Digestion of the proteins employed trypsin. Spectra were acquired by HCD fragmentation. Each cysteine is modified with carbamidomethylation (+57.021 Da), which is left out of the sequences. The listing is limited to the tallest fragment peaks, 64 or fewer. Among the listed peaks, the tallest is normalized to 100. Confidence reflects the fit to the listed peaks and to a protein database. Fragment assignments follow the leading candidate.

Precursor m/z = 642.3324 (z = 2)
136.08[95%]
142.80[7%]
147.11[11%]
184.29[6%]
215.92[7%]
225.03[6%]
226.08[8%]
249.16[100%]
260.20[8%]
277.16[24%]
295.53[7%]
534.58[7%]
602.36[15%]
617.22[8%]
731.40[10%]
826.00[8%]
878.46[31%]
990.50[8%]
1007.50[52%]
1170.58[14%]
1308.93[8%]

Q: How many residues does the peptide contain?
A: Residues: 10.

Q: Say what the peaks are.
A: 147.11 is y1 +K; 260.20 is y2 +L; 602.36 is y5 +NDL; 731.40 is y6 +E; 878.46 is y7 +F; 1007.50 is y8 +E; 1170.58 is y9 +Y; 277.16 is b2 +LY; 249.16 is a2; 136.08 is immonium Y

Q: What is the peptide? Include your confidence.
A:
* LYEFENDLLK (prob. 99%)

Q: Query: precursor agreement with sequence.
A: Referenced to the computed m/z of 642.3295, the error is +4.5 ppm.

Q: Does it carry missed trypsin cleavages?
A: The peptide contains none.

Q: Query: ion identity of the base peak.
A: The signal at m/z 249.16 is annotated a2: the first 2 residues (LY), charge 1+, minus CO.